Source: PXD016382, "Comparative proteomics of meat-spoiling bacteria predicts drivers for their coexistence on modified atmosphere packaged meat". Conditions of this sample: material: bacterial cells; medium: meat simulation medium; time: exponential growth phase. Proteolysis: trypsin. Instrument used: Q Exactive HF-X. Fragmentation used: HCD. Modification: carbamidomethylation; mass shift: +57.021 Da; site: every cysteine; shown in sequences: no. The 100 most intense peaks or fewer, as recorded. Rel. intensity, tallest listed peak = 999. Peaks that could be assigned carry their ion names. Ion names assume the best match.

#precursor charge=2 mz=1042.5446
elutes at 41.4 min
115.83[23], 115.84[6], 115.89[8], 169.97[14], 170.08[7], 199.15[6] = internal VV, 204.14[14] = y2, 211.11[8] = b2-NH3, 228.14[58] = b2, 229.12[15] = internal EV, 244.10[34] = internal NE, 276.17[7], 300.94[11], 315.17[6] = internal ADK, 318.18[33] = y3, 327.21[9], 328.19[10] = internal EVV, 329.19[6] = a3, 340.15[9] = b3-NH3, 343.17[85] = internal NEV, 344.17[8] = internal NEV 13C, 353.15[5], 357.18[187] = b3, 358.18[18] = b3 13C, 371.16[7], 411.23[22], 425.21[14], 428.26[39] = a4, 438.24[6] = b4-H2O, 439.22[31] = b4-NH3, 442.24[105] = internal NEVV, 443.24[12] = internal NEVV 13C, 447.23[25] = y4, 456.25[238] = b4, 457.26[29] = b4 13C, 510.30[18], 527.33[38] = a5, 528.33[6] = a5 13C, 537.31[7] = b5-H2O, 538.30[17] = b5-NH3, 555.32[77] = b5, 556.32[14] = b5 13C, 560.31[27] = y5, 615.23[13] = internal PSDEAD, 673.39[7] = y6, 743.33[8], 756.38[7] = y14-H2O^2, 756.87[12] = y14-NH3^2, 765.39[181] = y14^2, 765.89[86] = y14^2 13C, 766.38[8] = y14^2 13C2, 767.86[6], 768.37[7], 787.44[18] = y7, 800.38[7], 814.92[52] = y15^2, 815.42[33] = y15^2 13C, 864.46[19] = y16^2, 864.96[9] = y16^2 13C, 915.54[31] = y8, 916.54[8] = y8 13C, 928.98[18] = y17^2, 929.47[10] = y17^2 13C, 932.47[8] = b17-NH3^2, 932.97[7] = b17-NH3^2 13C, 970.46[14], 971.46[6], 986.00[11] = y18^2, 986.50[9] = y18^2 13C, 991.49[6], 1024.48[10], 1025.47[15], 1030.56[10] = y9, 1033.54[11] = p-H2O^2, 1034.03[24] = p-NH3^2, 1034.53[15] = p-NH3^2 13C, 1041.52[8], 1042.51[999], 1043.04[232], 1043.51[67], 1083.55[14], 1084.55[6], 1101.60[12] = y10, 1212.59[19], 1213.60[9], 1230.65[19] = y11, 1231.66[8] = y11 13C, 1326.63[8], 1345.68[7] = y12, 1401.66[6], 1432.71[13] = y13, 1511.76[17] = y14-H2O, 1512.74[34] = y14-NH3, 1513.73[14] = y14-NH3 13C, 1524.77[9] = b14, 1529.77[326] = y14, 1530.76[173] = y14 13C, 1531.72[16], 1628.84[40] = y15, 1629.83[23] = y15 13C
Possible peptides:
- INEVVPSDEADKNILENGK: very strong
Mass error: +15.0 ppm